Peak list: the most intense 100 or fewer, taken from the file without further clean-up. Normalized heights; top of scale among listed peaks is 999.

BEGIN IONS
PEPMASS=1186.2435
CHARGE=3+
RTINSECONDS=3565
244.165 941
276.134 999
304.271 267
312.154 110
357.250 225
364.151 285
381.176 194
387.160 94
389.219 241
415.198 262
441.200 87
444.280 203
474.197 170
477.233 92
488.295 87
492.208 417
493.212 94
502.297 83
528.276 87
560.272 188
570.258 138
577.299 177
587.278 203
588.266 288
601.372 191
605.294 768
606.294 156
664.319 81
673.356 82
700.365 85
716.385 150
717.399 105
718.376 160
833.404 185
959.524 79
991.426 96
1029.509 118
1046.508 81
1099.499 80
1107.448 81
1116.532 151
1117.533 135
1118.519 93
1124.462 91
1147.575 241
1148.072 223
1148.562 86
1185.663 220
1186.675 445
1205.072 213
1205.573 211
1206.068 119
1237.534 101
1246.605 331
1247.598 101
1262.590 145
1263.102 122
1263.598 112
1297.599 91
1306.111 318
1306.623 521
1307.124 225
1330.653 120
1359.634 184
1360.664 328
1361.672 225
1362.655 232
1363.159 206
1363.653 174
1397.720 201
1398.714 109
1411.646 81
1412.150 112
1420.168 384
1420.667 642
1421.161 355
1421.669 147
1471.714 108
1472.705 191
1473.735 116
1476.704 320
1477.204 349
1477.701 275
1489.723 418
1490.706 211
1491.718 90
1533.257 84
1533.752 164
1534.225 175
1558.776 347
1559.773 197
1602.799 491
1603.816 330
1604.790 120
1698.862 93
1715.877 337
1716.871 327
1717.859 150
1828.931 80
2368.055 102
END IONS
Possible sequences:
#1 SEFQLIDLSDDGFC[+57.0215]TLLLENGETKDDLMLPK (99%)
Modified residues: carbamidomethylation on C14; Formula: C155H246N36O55S2; Calculated mass: 3555.7001 Da; Precursor neutral mass: 3555.709 Da; Residues whose order the peaks leave open: S1-F3, G12-L16, N20-T23, K24-D26, P30-K31
Assigned peaks:
y2	244.165
internal FQ	276.134
y3	357.250
b3	364.151
internal FQL	389.219
b4-H2O	474.197
y4	488.295
b4	492.208
b4 iso1	493.212
a5	577.299
b5-H2O	587.278
b5-NH3	588.266
y5	601.372
b5	605.294
b5 iso1	606.294
b6-H2O	700.365
b6	718.376
b7	833.404
y8	959.524
y20²⁺	1147.575
y20²⁺ iso1	1148.072
y21²⁺	1205.072
y21²⁺ iso1	1205.573
y21²⁺ iso2	1206.068
y22²⁺	1262.590
y22²⁺ iso1	1263.102
y22²⁺ iso2	1263.598
y23-NH3²⁺	1297.599
y23²⁺	1306.111
y23²⁺ iso1	1306.623
y23²⁺ iso2	1307.124
y12	1360.664
y12 iso1	1361.672
y24²⁺	1362.655
y24²⁺ iso1	1363.159
y24²⁺ iso2	1363.653
y25-NH3²⁺	1411.646
y25-NH3²⁺ iso1	1412.150
y25²⁺	1420.168
y25²⁺ iso1	1420.667
y25²⁺ iso2	1421.161
y25²⁺ iso3	1421.669
y13-H2O	1471.714
y13-NH3	1472.705
y26²⁺	1476.704
y26²⁺ iso1	1477.204
y26²⁺ iso2	1477.701
y13	1489.723
y27²⁺	1533.257
y27²⁺ iso1	1533.752
y14	1602.799
y15-NH3	1698.862
y15	1715.877
y15 iso1	1716.871

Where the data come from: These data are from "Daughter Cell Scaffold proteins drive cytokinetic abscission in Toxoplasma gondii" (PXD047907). Material from Toxoplasma gondii GT1 was analysed. The study characterises Daughter Cell Scaffold proteins (DCS1, DCS2, PP2A-B2/DCS3) needed for cytokinetic abscission in Toxoplasma gondii tachyzoites. HA-tagged auxin-degradable strains and the parental Tir1 strain were used in anti-HA co-immunoprecipitations, with input and bound fractions analysed by mass spectrometry to find interacting partners. Tachyzoite lysates immunoprecipitated with anti-HA (Protein A beads); inputs urea/trypsin digested, IPs digested with iST kit (Trypsin/LysC); nanoLC C18 90 min gradient on Q Exactive HF, DDA top20 HCD. Proteins were proteolysed with trypsin.